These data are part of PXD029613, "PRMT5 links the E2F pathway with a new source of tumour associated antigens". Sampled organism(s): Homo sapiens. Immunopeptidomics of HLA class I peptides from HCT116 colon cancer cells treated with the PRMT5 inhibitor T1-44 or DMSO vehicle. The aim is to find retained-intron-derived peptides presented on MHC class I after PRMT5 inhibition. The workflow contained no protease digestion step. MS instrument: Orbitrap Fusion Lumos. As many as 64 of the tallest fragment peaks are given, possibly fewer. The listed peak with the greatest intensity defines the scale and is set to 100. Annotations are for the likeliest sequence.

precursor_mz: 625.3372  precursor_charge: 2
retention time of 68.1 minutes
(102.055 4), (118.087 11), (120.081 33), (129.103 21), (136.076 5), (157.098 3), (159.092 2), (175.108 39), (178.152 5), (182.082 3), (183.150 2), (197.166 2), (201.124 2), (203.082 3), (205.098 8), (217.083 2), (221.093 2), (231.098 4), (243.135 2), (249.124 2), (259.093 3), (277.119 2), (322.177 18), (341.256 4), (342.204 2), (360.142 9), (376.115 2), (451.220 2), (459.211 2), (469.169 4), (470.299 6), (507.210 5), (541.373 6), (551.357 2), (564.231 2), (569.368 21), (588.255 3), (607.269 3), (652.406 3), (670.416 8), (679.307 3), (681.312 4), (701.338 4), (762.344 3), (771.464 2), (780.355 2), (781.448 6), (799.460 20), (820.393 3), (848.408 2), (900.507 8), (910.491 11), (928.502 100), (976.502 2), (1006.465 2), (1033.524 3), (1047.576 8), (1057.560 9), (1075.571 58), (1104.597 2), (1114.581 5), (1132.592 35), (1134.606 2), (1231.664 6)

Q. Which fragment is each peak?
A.
- y1+, 118.087
- y2+, 175.108
- y3+, 322.177
- y4+, 451.220
- y6+, 681.312
- b3+, 341.256
- b4+, 470.299
- b5+, 569.368
- b6+, 670.416
- b7+, 799.460
- b8+, 928.502
- b9+, 1075.571
- b10+, 1132.592
- y2-H2O+, 157.098
- b5-H2O+, 551.357
- b6-H2O+, 652.406
- b7-H2O+, 781.448
- b8-H2O+, 910.491
- b9-H2O+, 1057.560
- b10-H2O+, 1114.581
- a5+, 541.373
- a7+, 771.464
- a8+, 900.507
- a9+, 1047.576
- a10+, 1104.597
- internal-VT, 201.124
- internal-FG, 205.098
- internal-TE, 231.098
- internal-LE, 243.135
- internal-EF-CO, 249.124
- internal-EE, 259.093
- internal-EF, 277.119
- internal-VLE, 342.204
- internal-TEE, 360.142
- internal-EVTE, 459.211
- internal-TEEF, 507.210
- imm E, 102.055
- imm F, 120.081

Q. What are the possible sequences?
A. KVLEVTEEFGV (confidence 0.99)

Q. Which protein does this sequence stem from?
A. Importin-9 (IPO9, Q96P70), residues 48 to 58.

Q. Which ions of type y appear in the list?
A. y1, y2, y3, y4 and y6.

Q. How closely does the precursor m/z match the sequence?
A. The deviation from the calculated m/z of 625.3374 is -0.3 ppm.

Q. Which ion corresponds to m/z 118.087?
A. m/z: 118.087 | Ion: y1+ | Description: the last residue (V), charge 1+